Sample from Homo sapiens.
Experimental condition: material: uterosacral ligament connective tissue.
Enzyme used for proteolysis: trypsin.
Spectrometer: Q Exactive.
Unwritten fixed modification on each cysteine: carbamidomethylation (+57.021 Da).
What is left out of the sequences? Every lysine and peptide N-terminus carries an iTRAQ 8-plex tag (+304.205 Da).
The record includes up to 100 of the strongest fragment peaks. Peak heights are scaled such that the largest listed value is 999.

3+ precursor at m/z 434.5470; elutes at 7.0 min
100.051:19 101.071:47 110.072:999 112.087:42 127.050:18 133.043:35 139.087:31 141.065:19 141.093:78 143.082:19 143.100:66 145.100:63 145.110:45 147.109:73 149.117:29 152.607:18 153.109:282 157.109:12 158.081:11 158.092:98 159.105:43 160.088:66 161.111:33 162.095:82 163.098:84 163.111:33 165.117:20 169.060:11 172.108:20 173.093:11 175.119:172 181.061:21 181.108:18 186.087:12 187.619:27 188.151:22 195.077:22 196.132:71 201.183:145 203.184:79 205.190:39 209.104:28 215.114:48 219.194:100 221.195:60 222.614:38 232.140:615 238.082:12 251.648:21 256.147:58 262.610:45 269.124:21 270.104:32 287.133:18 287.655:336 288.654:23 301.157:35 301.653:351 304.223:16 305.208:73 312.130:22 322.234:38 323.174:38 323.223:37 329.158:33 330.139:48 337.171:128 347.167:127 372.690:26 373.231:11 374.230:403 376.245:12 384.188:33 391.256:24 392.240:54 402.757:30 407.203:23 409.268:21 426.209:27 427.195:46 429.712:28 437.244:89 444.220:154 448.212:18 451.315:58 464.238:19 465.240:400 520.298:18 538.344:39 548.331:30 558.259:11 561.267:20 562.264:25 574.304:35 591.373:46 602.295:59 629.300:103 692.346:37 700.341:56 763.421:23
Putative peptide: CHAANPN(deam)GR [confident]
Monoisotopic mass: 1300.6249 Da
Precursor error: -4.4 ppm
Explained intensity: 52%
Backbone bonds with an ion: 8 of 8
Taxon: Homo sapiens
Order not fixed by the main ion series: none
Ion assignments:
110.072,immonium H
112.087,immonium R-NH3
133.043,immonium C(cam)
143.082,int. AA
157.109,y1-H2O+
158.092,y1-NH3+
175.119,y1+
181.108,int. HA-CO
186.087,int. AN
209.104,int. HA
215.114,y2-NH3+
222.614,y4++
232.140,y2+
301.653,b2++
329.158,y3-H2O+
330.139,y3-NH3+
337.171,b3++
347.167,y3+
372.690,b4++
426.209,y4-H2O+
427.195,y4-NH3+
429.712,b5++
437.244,a1+
444.220,y4+
465.240,b1+
558.259,y5+
574.304,a2+
602.295,b2+
629.300,y6+
700.341,y7+